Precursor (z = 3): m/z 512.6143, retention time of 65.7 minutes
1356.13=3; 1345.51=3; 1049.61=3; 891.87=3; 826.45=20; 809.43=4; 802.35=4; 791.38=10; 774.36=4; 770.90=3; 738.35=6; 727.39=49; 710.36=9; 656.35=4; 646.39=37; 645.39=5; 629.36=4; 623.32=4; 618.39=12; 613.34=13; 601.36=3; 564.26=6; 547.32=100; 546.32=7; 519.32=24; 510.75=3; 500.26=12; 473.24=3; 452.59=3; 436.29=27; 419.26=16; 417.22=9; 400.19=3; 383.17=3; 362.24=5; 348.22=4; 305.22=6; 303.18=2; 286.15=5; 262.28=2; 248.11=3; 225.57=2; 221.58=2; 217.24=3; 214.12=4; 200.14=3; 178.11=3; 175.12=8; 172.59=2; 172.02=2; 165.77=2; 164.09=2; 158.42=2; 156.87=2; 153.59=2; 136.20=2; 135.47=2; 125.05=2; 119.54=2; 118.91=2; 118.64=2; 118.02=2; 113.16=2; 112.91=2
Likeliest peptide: (+304.21)-GGQVVNLM(+15.99)NQR (confident)
PTMs: a TMTpro tag on the N-terminus and oxidation on M8; Elemental formula: C57[13C]7H111N19[15N]2O20S; Monoisotopic mass: 1534.8211 Da; Matched intensity: 70%; Backbone bonds with an ion: 9 of 10; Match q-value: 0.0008; Protein match: AP2-associated protein kinase 1 (Aak1, Q3UHJ0); Organism: Mus musculus
Peaks accounted for:
ion	m/z
y1	175.12
y2	303.18
y3	417.22
y4	564.26
y6	791.38
b1	362.24
b2	419.26
b3	547.32
b4	646.39
y2-17	286.15
y3-17	400.19
y4-64	500.26
y5-64	613.34
y6-64	727.39
y6-17	774.36
y7-64	826.45
b4-17	629.36
a3	519.32
a4	618.39
int. VN	214.12
intact tag	305.22

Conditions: The sample under study is from Mus musculus. Experimental condition: strain: Ts65Dn x B6C3F1 offspring; material: cerebral cortex synaptic fraction; extract: Triton-insoluble synaptic fraction. The proteins had been digested by trypsin. Spectra were acquired on Orbitrap Fusion.